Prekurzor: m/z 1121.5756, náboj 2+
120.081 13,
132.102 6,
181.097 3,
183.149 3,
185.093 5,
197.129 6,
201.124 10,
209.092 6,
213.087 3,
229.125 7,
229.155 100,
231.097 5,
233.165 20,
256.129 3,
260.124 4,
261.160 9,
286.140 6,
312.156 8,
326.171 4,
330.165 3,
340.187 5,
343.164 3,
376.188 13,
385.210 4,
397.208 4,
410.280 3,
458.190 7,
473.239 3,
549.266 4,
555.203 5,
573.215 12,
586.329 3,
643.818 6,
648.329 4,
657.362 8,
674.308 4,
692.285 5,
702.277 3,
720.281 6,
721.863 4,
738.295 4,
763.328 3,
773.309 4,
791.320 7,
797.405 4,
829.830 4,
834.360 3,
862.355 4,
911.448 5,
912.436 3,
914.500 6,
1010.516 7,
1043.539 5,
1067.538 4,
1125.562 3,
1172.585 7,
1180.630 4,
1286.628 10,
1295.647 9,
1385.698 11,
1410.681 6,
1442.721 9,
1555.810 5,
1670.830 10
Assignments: 120.081 imm. F; 132.102 y(1); 185.093 int(DP-CO); 213.087 int(DP); 229.155 y(2); 231.097 int(TE); 233.165 a(2); 261.160 b(2); 286.140 int(GID); 312.156 int(DIT-H2O); 326.171 int(IDP); 330.165 int(DIT); 340.187 y(3)-H2O; 343.164 int(ENV); 376.188 b(3); 385.210 int(VGID); 397.208 int(DPLA); 473.239 b(4); 586.329 b(5); 643.818 b(11)^2+; 657.362 b(6); 721.863 b(13)^2+; 914.500 b(8); 1043.539 b(9); 1172.585 b(10); 1286.628 b(11); 1385.698 b(12); 1442.721 b(13); 1555.810 b(14); 1670.830 b(15)
Top candidate: FIDPLAKEEENVGIDITEPL
Assignment confidence: confident, 99%
Competing matches: none
Theoretical neutral mass: 2241.1416 Da | Precursor mass error: -2.2 ppm | Cleavages seen: 15 of 19 | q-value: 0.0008 | Species: Homo sapiens | Observed mass: 2241.137 Da | Stretches of unproven order: F1-I2, K7-E8, I16-E18

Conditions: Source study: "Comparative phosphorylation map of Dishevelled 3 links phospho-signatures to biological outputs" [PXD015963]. Taxon: Homo sapiens. Sample details: strain: HEK293T; material: cells, anti-FLAG immunoprecipitate (DVL3 gel band); genotype: FLAG-DVL3 overexpression; treatment: PKCδ co-expression; extract: unenriched digest. Protease used: trypsin. Instrument: LTQ Orbitrap Elite, HCD.